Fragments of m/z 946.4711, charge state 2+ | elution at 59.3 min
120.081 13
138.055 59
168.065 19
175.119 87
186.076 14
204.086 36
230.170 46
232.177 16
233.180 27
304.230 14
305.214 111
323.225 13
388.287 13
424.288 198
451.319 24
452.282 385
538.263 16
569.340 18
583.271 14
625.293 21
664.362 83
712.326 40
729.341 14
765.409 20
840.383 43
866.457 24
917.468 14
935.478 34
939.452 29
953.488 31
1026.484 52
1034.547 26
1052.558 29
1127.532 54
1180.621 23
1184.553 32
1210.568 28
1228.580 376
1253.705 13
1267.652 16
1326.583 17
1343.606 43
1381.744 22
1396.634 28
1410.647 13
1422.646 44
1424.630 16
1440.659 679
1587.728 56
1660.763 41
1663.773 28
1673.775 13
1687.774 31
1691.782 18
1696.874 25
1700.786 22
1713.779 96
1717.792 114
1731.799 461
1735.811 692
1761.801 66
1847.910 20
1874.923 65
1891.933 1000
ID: (+304.21)-FPDTTSVQSSSFER
Est. probability: 99%
Not ruled out: -
Molecular formula: C76[13C]7H127N19[15N]2O29
Intensity explained: 62%
Measured neutral mass: 1890.928 Da
Stretches of unproven order: S11-E13
Fragment assignments:
120.081 13 imm. F
138.055 59 unassigned
168.065 19 unassigned
175.119 87 y1
186.076 14 unassigned
204.086 36 unassigned
230.170 46 unassigned
232.177 16 unassigned
233.180 27 unassigned
304.230 14 unassigned
305.214 111 tag ion
323.225 13 unassigned
388.287 13 unassigned
424.288 198 a1
451.319 24 unassigned
452.282 385 b1
538.263 16 y4
569.340 18 unassigned
583.271 14 unassigned
625.293 21 y5
664.362 83 b3
712.326 40 y6
729.341 14 unassigned
765.409 20 b4
840.383 43 y7
866.457 24 b5
917.468 14 unassigned
935.478 34 b6-18
939.452 29 y8
953.488 31 b6
1026.484 52 y9
1034.547 26 b7-18
1052.558 29 b7
1127.532 54 y10
1180.621 23 b8
1184.553 32 unassigned
1210.568 28 y11-18
1228.580 376 y11
1253.705 13 unassigned
1267.652 16 b9
1326.583 17 y12-17
1343.606 43 y12
1381.744 22 unassigned
1396.634 28 unassigned
1410.647 13 unassigned
1422.646 44 y13-18
1424.630 16 unassigned
1440.659 679 y13
1587.728 56 unassigned
1660.763 41 unassigned
1663.773 28 unassigned
1673.775 13 unassigned
1687.774 31 unassigned
1691.782 18 unassigned
1696.874 25 unassigned
1700.786 22 b13-17
1713.779 96 unassigned
1717.792 114 unassigned
1731.799 461 unassigned
1735.811 692 unassigned
1761.801 66 unassigned
1847.910 20 unassigned
1874.923 65 unassigned
1891.933 1000 p

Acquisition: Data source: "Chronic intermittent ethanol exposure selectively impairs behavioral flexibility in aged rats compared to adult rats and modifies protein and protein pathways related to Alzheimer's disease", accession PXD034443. Source species: Rattus norvegicus. Sample conditions: material: hippocampus; time: aged (70 weeks old at start); tmt mix: ethanol gavage and water gavage rats; fraction: 23. Enzyme: trypsin. Spectrometer: Q Exactive HF.